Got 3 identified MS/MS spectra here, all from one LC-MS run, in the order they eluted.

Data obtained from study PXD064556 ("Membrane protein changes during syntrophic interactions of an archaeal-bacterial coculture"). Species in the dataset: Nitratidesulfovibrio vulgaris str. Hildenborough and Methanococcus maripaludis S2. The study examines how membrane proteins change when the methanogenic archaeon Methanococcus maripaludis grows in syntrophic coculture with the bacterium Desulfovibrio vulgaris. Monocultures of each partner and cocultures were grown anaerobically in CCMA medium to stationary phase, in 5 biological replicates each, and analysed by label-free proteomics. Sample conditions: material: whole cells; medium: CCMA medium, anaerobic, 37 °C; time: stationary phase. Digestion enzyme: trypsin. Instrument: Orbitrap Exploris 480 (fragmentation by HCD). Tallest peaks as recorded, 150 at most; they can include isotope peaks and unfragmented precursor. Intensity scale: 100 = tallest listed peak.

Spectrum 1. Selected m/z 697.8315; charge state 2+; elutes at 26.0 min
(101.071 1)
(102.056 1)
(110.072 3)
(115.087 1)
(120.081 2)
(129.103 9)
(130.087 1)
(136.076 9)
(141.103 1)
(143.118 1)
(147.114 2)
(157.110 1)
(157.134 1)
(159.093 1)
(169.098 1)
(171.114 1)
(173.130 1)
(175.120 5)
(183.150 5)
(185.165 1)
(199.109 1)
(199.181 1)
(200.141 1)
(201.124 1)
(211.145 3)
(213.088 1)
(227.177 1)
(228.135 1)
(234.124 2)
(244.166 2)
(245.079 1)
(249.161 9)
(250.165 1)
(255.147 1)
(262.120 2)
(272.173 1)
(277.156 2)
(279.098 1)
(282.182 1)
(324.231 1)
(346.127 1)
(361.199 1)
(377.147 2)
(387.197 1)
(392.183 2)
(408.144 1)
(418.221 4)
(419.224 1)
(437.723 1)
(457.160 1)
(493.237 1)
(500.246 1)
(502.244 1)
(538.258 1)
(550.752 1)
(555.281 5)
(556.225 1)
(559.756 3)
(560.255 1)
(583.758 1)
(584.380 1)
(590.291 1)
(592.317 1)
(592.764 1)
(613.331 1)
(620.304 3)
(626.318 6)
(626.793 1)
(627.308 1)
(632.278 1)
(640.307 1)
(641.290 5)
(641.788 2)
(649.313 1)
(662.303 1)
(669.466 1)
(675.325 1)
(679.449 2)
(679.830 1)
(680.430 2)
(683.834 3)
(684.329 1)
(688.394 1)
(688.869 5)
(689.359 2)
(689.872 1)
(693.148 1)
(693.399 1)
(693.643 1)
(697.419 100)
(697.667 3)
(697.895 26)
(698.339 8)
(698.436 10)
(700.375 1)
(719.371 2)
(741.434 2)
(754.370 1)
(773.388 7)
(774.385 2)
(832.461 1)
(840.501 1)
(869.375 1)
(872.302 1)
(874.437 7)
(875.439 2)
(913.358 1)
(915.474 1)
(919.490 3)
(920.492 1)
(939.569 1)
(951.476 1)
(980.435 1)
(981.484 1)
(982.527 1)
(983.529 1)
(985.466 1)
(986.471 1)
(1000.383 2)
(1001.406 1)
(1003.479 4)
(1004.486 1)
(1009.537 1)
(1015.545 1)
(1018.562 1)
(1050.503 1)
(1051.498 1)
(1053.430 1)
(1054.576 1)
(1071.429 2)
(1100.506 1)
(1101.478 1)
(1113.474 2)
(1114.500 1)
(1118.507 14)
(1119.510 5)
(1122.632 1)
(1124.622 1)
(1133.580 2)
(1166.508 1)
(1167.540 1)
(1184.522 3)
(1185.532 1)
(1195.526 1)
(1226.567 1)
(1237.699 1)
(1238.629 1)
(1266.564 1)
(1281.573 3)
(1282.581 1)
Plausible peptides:
- LYDETFAHGWR: 99%
Calculated monoisotopic mass: 1393.6415 Da | Precursor neutral mass: 1393.648 Da
Peak identities:
  102.056 immonium E
  110.072 immonium H
  120.081 immonium F
  136.076 immonium Y
  157.110 y1-H2O+
  159.093 immonium W
  175.120 y1+
  245.079 int DE
  249.161 a2+
  250.165 a2+ M+1
  277.156 b2+
  279.098 int YD
  346.127 int DET
  361.199 y2+
  387.197 y6++
  392.183 b3+
  408.144 int YDE
  418.221 y3+
  419.224 y3+ M+1
  437.723 y7++
  493.237 y8-H2O++
  502.244 y8++
  538.258 y4-NH3+
  550.752 y9-H2O++
  555.281 y4+
  559.756 y9++
  560.255 y9++ M+1
  626.318 y5+
  632.278 y10-H2O++
  641.290 y10++
  641.788 y10++ M+1
  773.388 y6+
  774.385 y6+ M+1
  874.437 y7+
  875.439 y7+ M+1
  985.466 y8-H2O+
  986.471 y8-H2O+ M+1
  1003.479 y8+
  1004.486 y8+ M+1
  1100.506 y9-H2O+
  1101.478 y9-NH3+
  1118.507 y9+
  1119.510 y9+ M+1
  1281.573 y10+
  1282.581 y10+ M+1

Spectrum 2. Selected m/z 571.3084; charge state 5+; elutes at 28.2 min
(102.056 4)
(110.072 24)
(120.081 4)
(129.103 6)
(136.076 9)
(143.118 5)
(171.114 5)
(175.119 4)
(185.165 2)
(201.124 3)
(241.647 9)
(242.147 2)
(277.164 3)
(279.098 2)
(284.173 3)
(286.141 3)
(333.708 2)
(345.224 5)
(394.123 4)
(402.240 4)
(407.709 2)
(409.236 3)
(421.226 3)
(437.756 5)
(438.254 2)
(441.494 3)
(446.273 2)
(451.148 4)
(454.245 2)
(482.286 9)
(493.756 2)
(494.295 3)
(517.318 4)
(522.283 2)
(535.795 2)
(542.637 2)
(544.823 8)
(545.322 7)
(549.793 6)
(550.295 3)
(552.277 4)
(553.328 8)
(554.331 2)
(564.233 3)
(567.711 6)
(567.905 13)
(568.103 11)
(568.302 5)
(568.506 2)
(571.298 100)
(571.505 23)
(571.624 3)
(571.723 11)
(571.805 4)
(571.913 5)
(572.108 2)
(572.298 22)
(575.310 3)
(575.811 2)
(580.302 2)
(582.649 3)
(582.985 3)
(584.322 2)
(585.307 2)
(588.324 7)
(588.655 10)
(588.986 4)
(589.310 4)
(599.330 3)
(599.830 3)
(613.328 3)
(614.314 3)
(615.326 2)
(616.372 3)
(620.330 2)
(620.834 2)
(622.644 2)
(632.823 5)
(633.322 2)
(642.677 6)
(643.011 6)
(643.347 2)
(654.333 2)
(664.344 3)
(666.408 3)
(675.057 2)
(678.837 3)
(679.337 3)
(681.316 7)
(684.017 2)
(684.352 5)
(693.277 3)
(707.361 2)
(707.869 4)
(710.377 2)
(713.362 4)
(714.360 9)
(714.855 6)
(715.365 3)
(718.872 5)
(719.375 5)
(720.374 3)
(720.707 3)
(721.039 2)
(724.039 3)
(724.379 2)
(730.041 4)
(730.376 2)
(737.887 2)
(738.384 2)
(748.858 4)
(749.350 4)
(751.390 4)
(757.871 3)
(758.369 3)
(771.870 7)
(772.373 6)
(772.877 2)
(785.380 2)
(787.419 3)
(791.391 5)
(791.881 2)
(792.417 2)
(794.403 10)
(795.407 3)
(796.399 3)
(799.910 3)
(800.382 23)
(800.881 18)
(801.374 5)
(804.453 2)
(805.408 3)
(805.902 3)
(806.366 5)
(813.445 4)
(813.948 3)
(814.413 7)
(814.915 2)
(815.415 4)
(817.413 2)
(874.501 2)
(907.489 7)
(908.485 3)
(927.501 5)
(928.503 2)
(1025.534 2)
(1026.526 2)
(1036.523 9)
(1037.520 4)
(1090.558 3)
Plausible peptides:
- IDRAGAETLYHEASLHTLAHLAHAVR: 99%
Calculated monoisotopic mass: 2851.4842 Da | Precursor neutral mass: 2851.506 Da
Peak identities:
  102.056 immonium E
  110.072 immonium H
  136.076 immonium Y
  175.119 y1+
  201.124 a2+
  241.647 y4++
  242.147 y4++ M+1
  277.164 y5++
  333.708 y6++
  345.224 y3+
  402.240 y7++
  407.709 b8++
  409.236 y11+++
  437.756 y8++
  438.254 y8++ M+1
  482.286 y4+
  494.295 y9++
  542.637 y15+++
  544.823 y10++
  545.322 y10++ M+1
  553.328 y5+
  554.331 y5+ M+1
  567.711 precursor-H2O^5
  567.905 precursor-NH3^5
  568.103 precursor-NH3^5 M+1
  568.302 precursor-NH3^5 M+2
  568.506 precursor-NH3^5 M+3
  584.322 b6+
  588.324 y16+++
  588.655 y16+++ M+1
  588.986 y16+++ M+2
  614.314 b11++
  622.644 b17+++
  642.677 y17+++
  643.011 y17+++ M+1
  643.347 y17+++ M+2
  666.408 y6+
  678.837 b12++
  679.337 b12++ M+1
  684.017 b19+++
  713.362 b7+
  714.360 b13++
  714.855 b13++ M+1
  748.858 b14-H2O++
  749.350 b14-NH3++
  757.871 b14++
  758.369 b14++ M+1
  796.399 b8-H2O+
  804.453 y15-H2O++
  805.408 b15-H2O++
  813.445 y15++
  813.948 y15++ M+1
  814.413 b8+
  815.415 b8+ M+1
  874.501 y8+
  927.501 b9+
  928.503 b9+ M+1
  1025.534 b19++
  1090.558 b10+
Likely co-fragmented peptide: LGDYDIEILEMHHK (3+), giving b2+ 171.114, y2+ 284.173, b3+ 286.141, y4+ 552.277, b5+ 564.233, y5+ 681.316, y6+ 794.403, b7+ 806.366, y7+ 907.489, y8+ 1036.523

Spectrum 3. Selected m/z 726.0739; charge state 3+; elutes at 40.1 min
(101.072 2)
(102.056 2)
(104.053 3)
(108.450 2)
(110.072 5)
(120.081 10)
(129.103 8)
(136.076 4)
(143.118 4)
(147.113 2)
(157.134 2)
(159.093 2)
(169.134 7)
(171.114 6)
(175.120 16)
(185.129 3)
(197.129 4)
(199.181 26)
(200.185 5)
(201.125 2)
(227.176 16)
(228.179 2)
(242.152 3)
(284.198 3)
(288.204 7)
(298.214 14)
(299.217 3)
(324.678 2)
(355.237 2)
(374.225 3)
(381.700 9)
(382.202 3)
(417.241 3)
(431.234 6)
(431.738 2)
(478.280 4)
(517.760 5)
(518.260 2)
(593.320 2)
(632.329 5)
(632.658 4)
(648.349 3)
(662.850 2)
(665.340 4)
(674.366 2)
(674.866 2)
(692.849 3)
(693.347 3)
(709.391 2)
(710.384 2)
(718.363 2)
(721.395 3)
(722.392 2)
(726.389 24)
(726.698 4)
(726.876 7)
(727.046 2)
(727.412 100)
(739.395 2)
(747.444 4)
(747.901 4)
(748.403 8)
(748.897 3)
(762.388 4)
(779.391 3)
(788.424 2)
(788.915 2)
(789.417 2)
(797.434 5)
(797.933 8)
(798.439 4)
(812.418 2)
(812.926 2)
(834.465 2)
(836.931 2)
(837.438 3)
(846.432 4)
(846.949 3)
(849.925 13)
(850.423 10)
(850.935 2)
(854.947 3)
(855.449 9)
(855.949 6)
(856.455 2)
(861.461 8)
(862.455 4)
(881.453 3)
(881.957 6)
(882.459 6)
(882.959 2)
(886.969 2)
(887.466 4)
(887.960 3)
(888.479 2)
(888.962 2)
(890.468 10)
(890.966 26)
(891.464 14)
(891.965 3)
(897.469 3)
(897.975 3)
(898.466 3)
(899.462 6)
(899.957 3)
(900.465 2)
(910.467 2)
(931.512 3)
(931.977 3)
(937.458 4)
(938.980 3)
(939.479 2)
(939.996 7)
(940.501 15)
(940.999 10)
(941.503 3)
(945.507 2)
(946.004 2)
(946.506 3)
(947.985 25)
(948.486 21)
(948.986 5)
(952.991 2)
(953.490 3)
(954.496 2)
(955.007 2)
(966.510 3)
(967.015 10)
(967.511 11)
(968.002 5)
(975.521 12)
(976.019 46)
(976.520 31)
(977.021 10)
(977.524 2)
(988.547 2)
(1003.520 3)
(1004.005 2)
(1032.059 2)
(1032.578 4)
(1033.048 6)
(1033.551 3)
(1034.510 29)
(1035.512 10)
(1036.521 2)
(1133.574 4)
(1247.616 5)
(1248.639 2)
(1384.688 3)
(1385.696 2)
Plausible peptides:
- IIAVADVFTAIAEDRPYRR: 99%
Calculated monoisotopic mass: 2175.1800 Da | Precursor neutral mass: 2175.200 Da
Peak identities:
  102.056 immonium E
  120.081 immonium F
  136.076 immonium Y
  175.120 y1+
  199.181 a2+
  200.185 a2+ M+1
  227.176 b2+
  228.179 b2+ M+1
  242.152 int AVA
  284.198 int IAV
  298.214 b3+
  299.217 b3+ M+1
  355.237 int IAVA
  374.225 y5++
  674.366 y11++
  674.866 y11++ M+1
  739.395 y12-NH3++
  747.444 y5+
  747.901 y12++
  788.424 y13-H2O++
  788.915 y13-NH3++
  789.417 y13-NH3++ M+1
  797.434 y13++
  797.933 y13++ M+1
  798.439 y13++ M+2
  846.432 y14-NH3++
  854.947 y14++
  881.453 y15-H2O++
  881.957 y15-NH3++
  882.459 y15-NH3++ M+1
  882.959 y15-NH3++ M+2
  890.468 y15++
  939.996 y16++
  966.510 y17-H2O++
  967.015 y17-NH3++
  967.511 y17-NH3++ M+1
  975.521 y17++
  1032.059 y18++